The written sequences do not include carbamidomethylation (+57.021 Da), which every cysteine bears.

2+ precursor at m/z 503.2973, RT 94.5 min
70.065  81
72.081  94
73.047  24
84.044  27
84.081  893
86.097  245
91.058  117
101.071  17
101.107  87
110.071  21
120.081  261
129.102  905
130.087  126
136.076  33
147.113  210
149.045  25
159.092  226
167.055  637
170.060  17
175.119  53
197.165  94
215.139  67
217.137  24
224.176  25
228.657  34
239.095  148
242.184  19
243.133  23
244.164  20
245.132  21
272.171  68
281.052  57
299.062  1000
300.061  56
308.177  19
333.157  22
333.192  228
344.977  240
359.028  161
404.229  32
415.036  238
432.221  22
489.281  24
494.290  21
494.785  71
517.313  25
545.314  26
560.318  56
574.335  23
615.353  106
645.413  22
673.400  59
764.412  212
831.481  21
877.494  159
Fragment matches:
| m/z | ion |
|---|---|
| 147.113 | y1+ +K |
| 333.192 | y2+ +W |
| 489.281 | y4+ +GV |
| 560.318 | y5+ +A |
| 764.412 | y7+ +GF |
| 877.494 | y8+ +L |
| 242.184 | b2+ +KL |
| 517.313 | b5+ +GFA |
| 574.335 | b6+ +G |
| 673.400 | b7+ +V |
| 129.102 | y1-H2O+ |
| 130.087 | y1-NH3+ |
| 224.176 | b2-H2O+ |
| 101.107 | a1+ |
| 645.413 | a7+ |
| 494.290 | parent-H2O++ |
| 494.785 | parent-NH3++ |
| 333.157 | int GFAG |
| 72.081 | V immonium |
| 84.081 | K-NH3 immonium |
| 86.097 | L/I immonium |
| 120.081 | F immonium |
| 159.092 | W immonium |
Ranked matches:
- KLGFAGVWK: very high
Modified residues: none; Calculated mass: 1004.5807 Da; Precursor error: -0.7 ppm; Bond coverage: 7 of 8; Measured neutral mass: 1004.580 Da

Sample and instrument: The sample was obtained from Caenorhabditis elegans. Recorded for this sample: material: whole animals, neuronal proteins labelled by TurboID; genotype: pan-neuronal pkc-1(A160E) gain of function; pan-neuronal TurboID; time: young adult; extract: streptavidin-enriched proteins, total peptides. Protease for the digest: trypsin. Setup: Q Exactive HF, HCD.